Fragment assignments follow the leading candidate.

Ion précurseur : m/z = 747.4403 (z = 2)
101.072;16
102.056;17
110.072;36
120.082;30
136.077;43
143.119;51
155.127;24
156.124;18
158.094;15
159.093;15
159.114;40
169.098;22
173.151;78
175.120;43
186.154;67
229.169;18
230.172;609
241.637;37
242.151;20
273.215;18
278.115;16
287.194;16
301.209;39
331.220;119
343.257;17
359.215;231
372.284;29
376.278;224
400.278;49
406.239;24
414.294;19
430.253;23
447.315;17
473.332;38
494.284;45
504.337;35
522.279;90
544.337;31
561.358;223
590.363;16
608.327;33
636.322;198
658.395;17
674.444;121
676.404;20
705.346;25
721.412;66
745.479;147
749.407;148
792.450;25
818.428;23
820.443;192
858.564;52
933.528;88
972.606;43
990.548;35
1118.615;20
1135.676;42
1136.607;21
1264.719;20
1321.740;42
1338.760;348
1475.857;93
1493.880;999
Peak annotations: {"101.072": "immonium Q", "102.056": "immonium E", "136.077": "immonium Y", "230.172": "cleaved tag", "242.151": "internal ALG", "278.115": "internal YN", "331.220": "a1", "359.215": "b1", "376.278": "y1", "494.284": "a2", "504.337": "y2", "522.279": "b2", "544.337": "y3-NH3", "561.358": "y3", "608.327": "a3", "636.322": "b3", "674.444": "y4", "721.412": "a4", "745.479": "y5", "749.407": "b4", "792.450": "a5", "820.443": "b5", "858.564": "y6", "933.528": "b6", "972.606": "y7", "990.548": "b7", "1118.615": "b8", "1135.676": "y8", "1493.880": "parent"}
Candidates, best first:
1. [TMT6plex]-EYNLALGQK[TMT6plex] (99%)
Formula: C62[13C]8H114N14[15N]2O19
Calculated mass: 1492.8655 Da
Precursor error: +0.4 ppm
Matched intensity: 74%
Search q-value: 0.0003
Organism: Cupriavidus necator
Stretches of unproven order: none

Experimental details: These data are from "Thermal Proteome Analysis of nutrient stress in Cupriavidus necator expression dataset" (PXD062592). The sample material stems from Cupriavidus necator H16. Sample conditions: strain: H16; material: cells. Enzyme: trypsin. Spectrometer: Q Exactive. Fragment m/z values are singly charged equivalents where a charge could be assigned, and as recorded otherwise.